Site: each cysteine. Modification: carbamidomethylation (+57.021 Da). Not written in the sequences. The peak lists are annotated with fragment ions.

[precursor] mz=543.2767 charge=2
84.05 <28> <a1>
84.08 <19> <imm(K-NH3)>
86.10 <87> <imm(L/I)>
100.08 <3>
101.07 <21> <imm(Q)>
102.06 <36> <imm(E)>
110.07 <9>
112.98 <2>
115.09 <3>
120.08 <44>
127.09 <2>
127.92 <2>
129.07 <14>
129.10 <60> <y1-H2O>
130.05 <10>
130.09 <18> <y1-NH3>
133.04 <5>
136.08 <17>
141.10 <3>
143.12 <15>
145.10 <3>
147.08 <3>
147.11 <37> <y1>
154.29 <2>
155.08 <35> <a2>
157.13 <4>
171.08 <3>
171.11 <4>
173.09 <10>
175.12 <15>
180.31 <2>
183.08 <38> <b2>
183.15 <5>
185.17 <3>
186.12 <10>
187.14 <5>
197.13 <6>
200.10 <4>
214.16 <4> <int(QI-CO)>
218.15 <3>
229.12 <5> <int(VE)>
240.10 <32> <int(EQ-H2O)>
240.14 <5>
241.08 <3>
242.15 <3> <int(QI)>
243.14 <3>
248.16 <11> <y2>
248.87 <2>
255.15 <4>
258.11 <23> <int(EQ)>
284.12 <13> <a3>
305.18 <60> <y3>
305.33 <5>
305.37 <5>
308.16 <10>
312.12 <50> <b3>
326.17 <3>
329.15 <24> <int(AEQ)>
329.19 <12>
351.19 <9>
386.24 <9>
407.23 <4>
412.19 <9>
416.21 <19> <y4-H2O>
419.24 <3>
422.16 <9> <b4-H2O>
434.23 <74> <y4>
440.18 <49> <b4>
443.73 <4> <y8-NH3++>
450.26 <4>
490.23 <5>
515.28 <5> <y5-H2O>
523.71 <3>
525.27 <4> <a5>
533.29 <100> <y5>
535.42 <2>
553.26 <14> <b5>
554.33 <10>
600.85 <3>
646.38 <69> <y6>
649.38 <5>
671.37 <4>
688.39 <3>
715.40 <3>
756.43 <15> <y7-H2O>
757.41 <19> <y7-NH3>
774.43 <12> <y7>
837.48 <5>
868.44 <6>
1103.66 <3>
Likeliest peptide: (pyro)-QAEQIVEGTK - secure, 99%
Modifications: cyclisation to pyroglutamate on the N-terminus
Intensity explained: 74%
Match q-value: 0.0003

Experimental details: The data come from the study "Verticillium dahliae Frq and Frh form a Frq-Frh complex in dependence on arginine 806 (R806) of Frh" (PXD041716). The sample analysed here came from Verticillium dahliae JR2. Sample conditions: strain: JR2; material: mycelium; medium: simulated xylem medium; time: 2 days; extract: GFP pull-down eluate. The protein sample was treated with trypsin for digestion. Instrument used: Q Exactive HF. The software merged each recognised isotope cluster into one peak at charge 1.